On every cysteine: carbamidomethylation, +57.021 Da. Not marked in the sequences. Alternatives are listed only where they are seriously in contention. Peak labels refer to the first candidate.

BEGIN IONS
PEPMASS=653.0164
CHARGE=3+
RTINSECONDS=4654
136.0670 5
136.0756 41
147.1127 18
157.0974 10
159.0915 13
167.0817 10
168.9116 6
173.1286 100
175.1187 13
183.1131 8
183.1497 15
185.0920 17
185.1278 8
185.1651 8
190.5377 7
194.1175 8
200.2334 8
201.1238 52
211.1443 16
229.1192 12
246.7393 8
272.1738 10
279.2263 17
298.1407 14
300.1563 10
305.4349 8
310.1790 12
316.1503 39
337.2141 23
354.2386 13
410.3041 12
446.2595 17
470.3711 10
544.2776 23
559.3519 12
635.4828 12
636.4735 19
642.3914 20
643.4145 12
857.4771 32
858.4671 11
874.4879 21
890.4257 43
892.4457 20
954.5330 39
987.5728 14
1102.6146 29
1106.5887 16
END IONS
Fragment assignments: {"imm. Y": 136.0756, "y1+": 147.1127, "b3+": 300.1563, "y2+": 310.1790, "y4+": 544.2776, "y7+": 857.4771, "b8+": 890.4257, "y8+": 954.5330}
Peptide call: IGEKEFADIPSLLSFYK (prob. 90%)
Elemental formula: C93H141N19O27
Monoisotopic mass: 1956.0244 Da
Protein match: Adapter molecule Crk (RRG08_006251, A0AAE0YQ80)
Measured neutral mass: 1956.027 Da
Residues whose order the peaks leave open: I1-E3, K4-D8, S11-L13, S14-F15
Further peaks fit a co-eluting peptide: SLDLDSIIAEVK (2+), giving b2+ 201.1238, b3+ 316.1503, y4+ 446.2595, y8+ 874.4879, y9+ 987.5728

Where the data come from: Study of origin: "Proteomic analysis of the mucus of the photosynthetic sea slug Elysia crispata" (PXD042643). The sample originates from Elysia crispata. Sample conditions: material: mucus; time: adult. Digest: trypsin. The fragmentation method was HCD, and the measurements were made on Q Exactive.